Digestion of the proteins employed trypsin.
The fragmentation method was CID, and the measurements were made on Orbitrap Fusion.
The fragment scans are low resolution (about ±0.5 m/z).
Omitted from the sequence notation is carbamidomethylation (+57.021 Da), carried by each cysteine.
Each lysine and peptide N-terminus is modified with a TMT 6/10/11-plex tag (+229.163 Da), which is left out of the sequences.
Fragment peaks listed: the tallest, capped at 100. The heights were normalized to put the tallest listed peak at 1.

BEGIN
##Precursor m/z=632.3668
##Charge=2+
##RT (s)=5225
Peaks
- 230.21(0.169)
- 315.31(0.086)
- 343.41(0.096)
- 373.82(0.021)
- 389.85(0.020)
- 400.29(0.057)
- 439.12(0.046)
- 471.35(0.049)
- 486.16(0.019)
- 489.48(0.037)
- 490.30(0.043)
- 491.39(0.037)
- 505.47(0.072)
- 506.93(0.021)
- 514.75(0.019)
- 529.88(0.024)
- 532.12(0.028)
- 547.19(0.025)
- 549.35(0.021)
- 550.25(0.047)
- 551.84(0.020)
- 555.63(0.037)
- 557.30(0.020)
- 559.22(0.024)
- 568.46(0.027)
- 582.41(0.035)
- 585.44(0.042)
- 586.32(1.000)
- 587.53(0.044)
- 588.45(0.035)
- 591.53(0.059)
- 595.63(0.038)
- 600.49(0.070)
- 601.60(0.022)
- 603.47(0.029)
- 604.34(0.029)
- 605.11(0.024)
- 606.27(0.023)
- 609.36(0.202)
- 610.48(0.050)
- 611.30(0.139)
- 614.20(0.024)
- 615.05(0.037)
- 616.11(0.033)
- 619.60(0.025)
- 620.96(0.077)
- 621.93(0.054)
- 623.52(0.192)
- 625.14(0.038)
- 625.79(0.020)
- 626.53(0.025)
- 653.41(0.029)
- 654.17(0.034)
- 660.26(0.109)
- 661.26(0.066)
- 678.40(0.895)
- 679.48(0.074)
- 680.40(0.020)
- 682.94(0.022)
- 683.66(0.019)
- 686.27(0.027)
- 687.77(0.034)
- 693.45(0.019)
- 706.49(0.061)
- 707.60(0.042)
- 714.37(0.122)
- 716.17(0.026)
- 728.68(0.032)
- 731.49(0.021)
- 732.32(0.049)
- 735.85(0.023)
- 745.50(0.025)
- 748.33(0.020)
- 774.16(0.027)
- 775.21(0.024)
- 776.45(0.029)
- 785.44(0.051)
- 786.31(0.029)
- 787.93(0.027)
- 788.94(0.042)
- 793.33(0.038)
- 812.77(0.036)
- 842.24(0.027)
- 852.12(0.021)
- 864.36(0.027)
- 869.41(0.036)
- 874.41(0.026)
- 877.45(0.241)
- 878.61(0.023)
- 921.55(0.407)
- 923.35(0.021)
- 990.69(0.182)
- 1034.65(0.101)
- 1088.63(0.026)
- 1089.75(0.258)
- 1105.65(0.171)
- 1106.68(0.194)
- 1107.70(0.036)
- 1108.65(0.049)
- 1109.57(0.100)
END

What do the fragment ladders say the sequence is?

The precursor m/z of 632.3668 at charge 2+ translates to a neutral mass of 1262.719 Da.

b ions read from the N-terminal end; the starting point is a proton (1.007):
b1 343.41: +342.40 = L/I with the terminal +229.16
b2 400.29: +56.88 = G
b3 471.35: +71.06 = A
b4 586.32: +114.97 = D
b5 714.37: +128.05 = Q
b6 877.45: +163.08 = Y
b7 990.69: +113.24 = L/I
b8 1089.75: +99.06 = V
From the end of the b ladder to the whole peptide (MH+, less water): 155.97 = R

The spectrum matches IGADQYLVR, whose calculated mass is 1262.719 Da. Note that the steps do not separate L from I.

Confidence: secure, 99%
Peak annotations:
m/z 315.31: a1
m/z 343.41: b1
m/z 400.29: b2
m/z 471.35: b3
m/z 568.46: b4-H2O
m/z 586.32: b4
m/z 623.52: prec-H2O(2+)
m/z 678.40: y5
m/z 679.48: y5 13C
m/z 714.37: b5
m/z 776.45: y6-NH3
m/z 877.45: b6
m/z 878.61: b6 13C
m/z 921.55: y8
m/z 990.69: b7
m/z 1089.75: b8